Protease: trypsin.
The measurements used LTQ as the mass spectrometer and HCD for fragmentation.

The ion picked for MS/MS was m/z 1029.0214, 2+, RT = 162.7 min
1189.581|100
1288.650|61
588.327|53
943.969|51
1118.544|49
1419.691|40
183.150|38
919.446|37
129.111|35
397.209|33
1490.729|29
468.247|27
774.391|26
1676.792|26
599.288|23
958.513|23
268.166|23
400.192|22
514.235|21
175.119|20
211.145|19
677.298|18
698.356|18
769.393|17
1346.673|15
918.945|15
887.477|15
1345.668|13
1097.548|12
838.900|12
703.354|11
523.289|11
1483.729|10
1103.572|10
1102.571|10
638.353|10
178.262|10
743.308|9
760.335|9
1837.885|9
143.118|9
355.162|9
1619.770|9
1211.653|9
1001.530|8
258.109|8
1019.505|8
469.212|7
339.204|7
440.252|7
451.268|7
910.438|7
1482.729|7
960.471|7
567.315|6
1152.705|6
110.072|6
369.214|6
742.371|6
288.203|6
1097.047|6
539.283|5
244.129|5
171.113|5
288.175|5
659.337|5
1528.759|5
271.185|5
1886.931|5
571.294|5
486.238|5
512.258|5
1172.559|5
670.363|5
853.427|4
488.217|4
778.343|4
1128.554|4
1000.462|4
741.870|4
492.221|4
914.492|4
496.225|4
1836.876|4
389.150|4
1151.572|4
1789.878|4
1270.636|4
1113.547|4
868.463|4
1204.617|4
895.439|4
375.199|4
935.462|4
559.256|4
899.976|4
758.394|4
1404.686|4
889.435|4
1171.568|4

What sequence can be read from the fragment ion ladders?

Precursor m/z = 1029.0214, charge = 2+, neutral mass = 2056.028 Da.

y-ion ladder, read starting at the C-terminus, from H2O plus a proton (19.018):
y1 175.119: +156.101 = R
y2 288.203: +113.084 = L/I
y3 451.268: +163.065 = Y
y4 588.327: +137.059 = H
y5 703.354: +115.027 = D
y6 774.391: +71.037 = A
y7 887.477: +113.086 = L/I
y8 958.513: +71.036 = A
y9 1118.544: +160.031 = C(+57.02)
y10 1189.581: +71.037 = A
y11 1288.650: +99.069 = V
y12 1419.691: +131.041 = M
y13 1490.729: +71.038 = A
y14 1619.770: +129.041 = E
y15 1676.792: +57.022 = G
y16 1789.878: +113.086 = L/I
y17 1886.931: +97.053 = P
Delta mass, final y ion to intact peptide (MH+): 170.10 = a gap that may be A + V, or G + L/I (this step gives no order)

b series from the N-terminal end, starting value H+ (1.007):
b2 171.113: +170.106 = a gap that may be A + V, or G + L/I (this step gives no order)
b3 268.166: +97.053 = P
b 567.315: +299.149 = a gap that may be L/I + W (this step gives no order)
b 638.353: +71.038 = A
b 769.393: +131.040 = M
b 868.463: +99.070 = V

Partial sequence: {170.106}PLGEAMVAC[Carbamidomethyl]ALADHYLR. Leu and Ile weigh the same, so both are written L.

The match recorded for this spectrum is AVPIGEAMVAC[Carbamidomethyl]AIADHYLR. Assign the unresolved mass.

- AV: calculated 170.106, observed 170.106
Its calculated mass is 2056.023 Da, and the precursor gives 2056.028.

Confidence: 0.99
Identified fragments: 110.07 (H immonium), 143.12 (a2), 171.11 (b2), 175.12 (y1), 183.15 (int. PI-CO), 211.15 (int. PI), 258.11 (int. GEA), 268.17 (b3), 288.20 (y2), 389.15 (int. GEAM), 397.21 (int. PIGE), 451.27 (y3), 468.25 (int. PIGEA), 567.32 (b6), 571.29 (y4-NH3), 588.33 (y4), 599.29 (int. PIGEAM), 638.35 (b7), 703.35 (y5), 769.39 (b8), 774.39 (y6), 838.90 (y15^2+), 868.46 (b9), 887.48 (y7), 895.44 (y16^2+), 935.46 (y17-NH3^2+), 943.97 (y17^2+), 958.51 (y8), 1118.54 (y9), 1171.57 (y10-H2O), 1172.56 (y10-NH3), 1189.58 (y10), 1270.64 (y11-H2O), 1288.65 (y11), 1419.69 (y12), 1490.73 (y13), 1619.77 (y14), 1676.79 (y15), 1789.88 (y16), 1886.93 (y17)